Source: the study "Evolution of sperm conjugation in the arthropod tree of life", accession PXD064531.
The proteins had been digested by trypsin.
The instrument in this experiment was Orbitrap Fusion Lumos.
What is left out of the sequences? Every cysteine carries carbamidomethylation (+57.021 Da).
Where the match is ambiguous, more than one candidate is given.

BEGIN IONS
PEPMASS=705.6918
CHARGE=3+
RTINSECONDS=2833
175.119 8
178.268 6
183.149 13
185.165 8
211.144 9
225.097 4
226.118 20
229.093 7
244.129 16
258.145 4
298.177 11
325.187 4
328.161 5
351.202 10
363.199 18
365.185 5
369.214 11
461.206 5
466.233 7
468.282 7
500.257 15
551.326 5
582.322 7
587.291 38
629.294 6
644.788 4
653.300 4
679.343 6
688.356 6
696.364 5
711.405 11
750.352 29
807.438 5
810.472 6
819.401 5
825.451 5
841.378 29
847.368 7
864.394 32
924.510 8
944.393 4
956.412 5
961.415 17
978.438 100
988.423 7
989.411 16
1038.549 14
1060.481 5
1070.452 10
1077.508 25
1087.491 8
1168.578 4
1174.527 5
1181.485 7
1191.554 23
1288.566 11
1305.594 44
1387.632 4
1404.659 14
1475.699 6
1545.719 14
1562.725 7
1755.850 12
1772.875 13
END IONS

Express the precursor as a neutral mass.
2114.054 Da, from (m/z − 1.00728) × 3.

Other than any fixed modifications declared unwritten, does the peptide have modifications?
No.

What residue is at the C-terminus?
Arginine (R)

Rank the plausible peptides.
1. VDKPLSAVNNVNNYSHSTR - near certain

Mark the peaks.
y1 (175.119), internal PL-CO (183.149), internal PL (211.144), internal SH (225.097), internal NN (229.093), internal DK (244.129), internal SAV (258.145), internal PLS (298.177), b3-H2O (325.187), internal VNN (328.161), y3 (363.199), internal PLSA (369.214), internal PLSAV (468.282), y4 (500.257), internal PLSAVN (582.322), y5 (587.291), y11-NH3(2+) (644.788), y11(2+) (653.300), b7 (711.405), y6 (750.352), b8 (810.472), y7-NH3 (847.368), y7 (864.394), b9 (924.510), y8-NH3 (961.415), y8 (978.438), b10 (1038.549), y9-NH3 (1060.481), y9 (1077.508), y10-NH3 (1174.527), y10 (1191.554), y11-NH3 (1288.566), y11 (1305.594), y12-NH3 (1387.632), y12 (1404.659), y13 (1475.699), y14 (1562.725), y16-NH3 (1755.850), y16 (1772.875)

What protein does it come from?
Band 7 domain-containing protein (g.41049, A0A1B6GIR5, Cuerna arida), residues 56 to 74.

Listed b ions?
b7, b8, b9 and b10.